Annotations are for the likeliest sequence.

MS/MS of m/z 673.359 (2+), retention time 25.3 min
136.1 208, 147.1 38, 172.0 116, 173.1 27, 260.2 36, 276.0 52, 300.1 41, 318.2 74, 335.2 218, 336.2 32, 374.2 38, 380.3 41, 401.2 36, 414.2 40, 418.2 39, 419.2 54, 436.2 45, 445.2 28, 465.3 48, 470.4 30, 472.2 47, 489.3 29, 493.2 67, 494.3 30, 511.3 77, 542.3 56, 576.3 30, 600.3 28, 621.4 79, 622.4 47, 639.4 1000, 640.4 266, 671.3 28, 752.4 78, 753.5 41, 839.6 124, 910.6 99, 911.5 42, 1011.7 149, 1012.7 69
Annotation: 136.1 [imm(Y)], 147.1 [y1], 172.0 [b2], 260.2 [y2], 318.2 [b3-NH3], 335.2 [b3], 374.2 [y3], 418.2 [b4-H2O], 419.2 [b4-NH3], 436.2 [b4], 445.2 [y4], 489.3 [b5-H2O], 542.3 [y5], 576.3 [b6-H2O], 621.4 [y6-H2O], 639.4 [y6], 640.4 [y6 isotope], 752.4 [y7], 753.5 [y7 isotope], 839.6 [y8], 910.6 [y9], 911.5 [y9 isotope], 1011.7 [y10], 1012.7 [y10 isotope]
Match: NGYTASIPPANIK
Assignment confidence: 0.99
Chemical formula: C60H96N16O19
Calculated mass: 1344.7038 Da
Explained intensity: 82%
Backbone bonds with an ion: 11 of 12
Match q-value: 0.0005
Precursor neutral mass: 1344.703 Da

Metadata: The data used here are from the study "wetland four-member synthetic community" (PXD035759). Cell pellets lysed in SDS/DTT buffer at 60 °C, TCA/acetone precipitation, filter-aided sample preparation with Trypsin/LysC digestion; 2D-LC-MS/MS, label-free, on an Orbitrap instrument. Recorded for this sample: organism: Ruminiclostridium cellulolyticum + Desulfovibrio vulgaris + Methanospirillum hungatei + Methanosaeta concilii; strain: H10 + Hildenborough + JF-1 + GP6; material: cells (quad-culture cell pellet); medium: modified VM medium with 10 g/L cellulose. Digestion: trypsin. Instrument = LTQ Orbitrap Elite; fragmentation = HCD. Expect fragment mass errors of up to 0.5 m/z.